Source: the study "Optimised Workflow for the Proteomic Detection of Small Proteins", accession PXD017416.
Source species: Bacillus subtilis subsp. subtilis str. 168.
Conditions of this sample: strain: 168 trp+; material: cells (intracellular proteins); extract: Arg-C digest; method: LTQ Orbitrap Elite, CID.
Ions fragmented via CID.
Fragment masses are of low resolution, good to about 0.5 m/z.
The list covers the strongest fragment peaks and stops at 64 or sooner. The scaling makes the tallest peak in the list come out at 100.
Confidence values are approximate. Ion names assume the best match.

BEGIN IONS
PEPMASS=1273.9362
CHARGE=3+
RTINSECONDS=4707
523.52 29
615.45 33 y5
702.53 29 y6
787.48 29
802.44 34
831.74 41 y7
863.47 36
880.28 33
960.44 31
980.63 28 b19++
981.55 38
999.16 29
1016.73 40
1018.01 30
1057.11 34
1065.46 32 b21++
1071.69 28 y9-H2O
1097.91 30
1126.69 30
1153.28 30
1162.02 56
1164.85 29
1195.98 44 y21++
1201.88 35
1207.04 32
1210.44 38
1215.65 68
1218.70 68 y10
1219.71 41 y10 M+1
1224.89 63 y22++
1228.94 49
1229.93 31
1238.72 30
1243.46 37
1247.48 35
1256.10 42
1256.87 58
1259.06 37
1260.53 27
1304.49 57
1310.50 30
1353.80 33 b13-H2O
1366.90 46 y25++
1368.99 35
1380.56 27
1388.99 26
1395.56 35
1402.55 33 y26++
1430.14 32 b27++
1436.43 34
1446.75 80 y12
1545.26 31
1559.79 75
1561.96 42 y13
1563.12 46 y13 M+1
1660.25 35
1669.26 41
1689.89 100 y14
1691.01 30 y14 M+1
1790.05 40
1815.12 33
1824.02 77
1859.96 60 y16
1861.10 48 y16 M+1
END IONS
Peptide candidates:
* EQGSPKYLLANGLGSDTDIAVQDDIEEEESLDIVR at M+1, probability 60%
* EQGSPKYLLAN[Deamidated]GLGSDTDIAVQDDIEEEESLDIVR, probability 15%
* EQGSPKYLLANGLGSDTDIAVQ[Deamidated]DDIEEEESLDIVR, probability 10%
* anything else, probability 15%
Measured neutral mass: 3818.787 Da (M+1 peak)